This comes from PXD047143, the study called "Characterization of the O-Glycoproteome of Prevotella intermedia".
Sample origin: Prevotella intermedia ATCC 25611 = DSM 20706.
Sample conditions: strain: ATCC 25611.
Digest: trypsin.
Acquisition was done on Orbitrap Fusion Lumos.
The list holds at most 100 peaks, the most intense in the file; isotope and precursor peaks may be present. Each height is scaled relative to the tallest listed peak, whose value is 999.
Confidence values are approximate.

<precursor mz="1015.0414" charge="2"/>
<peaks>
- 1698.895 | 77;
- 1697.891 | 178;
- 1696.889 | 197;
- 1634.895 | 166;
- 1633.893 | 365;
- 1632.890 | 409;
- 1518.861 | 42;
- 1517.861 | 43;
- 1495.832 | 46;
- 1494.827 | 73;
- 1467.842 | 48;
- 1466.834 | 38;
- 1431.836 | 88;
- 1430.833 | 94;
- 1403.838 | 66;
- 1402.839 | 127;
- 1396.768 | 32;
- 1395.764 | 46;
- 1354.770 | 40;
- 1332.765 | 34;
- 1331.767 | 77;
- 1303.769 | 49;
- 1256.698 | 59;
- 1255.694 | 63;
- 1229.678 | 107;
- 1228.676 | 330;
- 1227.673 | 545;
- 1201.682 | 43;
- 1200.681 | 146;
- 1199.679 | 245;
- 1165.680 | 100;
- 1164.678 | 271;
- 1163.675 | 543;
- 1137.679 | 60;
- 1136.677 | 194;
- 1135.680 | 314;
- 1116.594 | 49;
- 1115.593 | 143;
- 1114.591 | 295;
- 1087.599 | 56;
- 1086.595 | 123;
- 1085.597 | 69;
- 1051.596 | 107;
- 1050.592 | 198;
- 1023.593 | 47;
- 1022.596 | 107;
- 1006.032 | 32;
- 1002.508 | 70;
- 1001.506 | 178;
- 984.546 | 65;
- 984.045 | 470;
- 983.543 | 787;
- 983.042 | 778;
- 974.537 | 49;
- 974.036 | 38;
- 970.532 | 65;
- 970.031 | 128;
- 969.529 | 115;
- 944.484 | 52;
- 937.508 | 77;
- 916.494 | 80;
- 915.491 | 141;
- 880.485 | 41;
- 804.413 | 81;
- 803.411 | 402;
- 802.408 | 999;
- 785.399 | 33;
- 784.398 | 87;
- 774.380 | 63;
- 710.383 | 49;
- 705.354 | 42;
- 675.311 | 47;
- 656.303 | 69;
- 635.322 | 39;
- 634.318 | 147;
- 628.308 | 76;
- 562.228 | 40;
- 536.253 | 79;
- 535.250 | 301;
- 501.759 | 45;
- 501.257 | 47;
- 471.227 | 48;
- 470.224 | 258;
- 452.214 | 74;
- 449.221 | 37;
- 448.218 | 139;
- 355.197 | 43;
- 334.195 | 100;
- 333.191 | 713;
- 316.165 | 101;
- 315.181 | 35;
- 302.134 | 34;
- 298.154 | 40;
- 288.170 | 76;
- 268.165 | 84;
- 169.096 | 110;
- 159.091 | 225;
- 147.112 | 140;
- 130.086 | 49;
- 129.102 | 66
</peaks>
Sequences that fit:
1) M(ox)REEIVGLGIIPAVSDWK (99%)
Modifications: oxidation on M1
Precursor mass error: -1.6 ppm
Matched intensity: 89%
Bonds covered: 13 of 17
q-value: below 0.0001
Protein: Malate dehydrogenase (CTM46_00635, A0A0H5B2W5)
Species: Prevotella intermedia
Peak annotations:
- y1-H2O, 129.10
- y1-NH3, 130.09
- y1, 147.11
- immonium W, 159.09
- internal PA, 169.10
- internal PAV, 268.17
- internal VSD, 302.13
- y2-H2O, 315.18
- y2-NH3, 316.17
- y2, 333.19
- y2 M+1, 334.20
- internal PAVS, 355.20
- y3, 448.22
- y3 M+1, 449.22
- internal PAVSD, 470.22
- internal PAVSD M+1, 471.23
- b9 2+, 501.26
- b9 2+ M+1, 501.76
- y4, 535.25
- y4 M+1, 536.25
- b4, 562.23
- y5, 634.32
- y5 M+1, 635.32
- internal PAVSDW, 656.30
- b5, 675.31
- y6, 705.35
- b6-CH4SO, 710.38
- b6, 774.38
- y7-H2O, 784.40
- y7-H2O M+1, 785.40
- y7, 802.41
- y7 M+1, 803.41
- y7 M+2, 804.41
- b8-CH4SO, 880.49
- y8, 915.49
- a8, 916.49
- b9-CH4SO, 937.51
- b8, 944.48
- parent-CH4SO 2+, 983.04
- parent-CH4SO 2+ M+1, 983.54
- parent-CH4SO 2+ M+2, 984.05
- parent-CH4SO 2+ M+3, 984.55
- b9, 1001.51
- b9 M+1, 1002.51
- parent-H2O 2+, 1006.03
- b10-CH4SO, 1050.59
- b10-CH4SO M+1, 1051.60
- y10, 1085.60
- a10, 1086.60
- a10 M+1, 1087.60
- b10, 1114.59
- b10 M+1, 1115.59
- b10 M+2, 1116.59
- b11-CH4SO, 1163.68
- b11-CH4SO M+1, 1164.68
- b11-CH4SO M+2, 1165.68
- a11, 1199.68
- a11 M+1, 1200.68
- a11 M+2, 1201.68
- b11, 1227.67
- b11 M+1, 1228.68
- b11 M+2, 1229.68
- y12, 1255.69
- y12 M+1, 1256.70
- b13-CH4SO, 1331.77
- b13-CH4SO M+1, 1332.77
- y13, 1354.77
- b13, 1395.76
- b13 M+1, 1396.77
- b14-CH4SO, 1430.83
- b14-CH4SO M+1, 1431.84
- a14, 1466.83
- y14, 1467.84
- b14, 1494.83
- b14 M+1, 1495.83
- b15-CH4SO, 1517.86
- b15-CH4SO M+1, 1518.86
- b16-CH4SO, 1632.89
- b16-CH4SO M+1, 1633.89
- b16-CH4SO M+2, 1634.90
- b16, 1696.89
- b16 M+1, 1697.89
- b16 M+2, 1698.90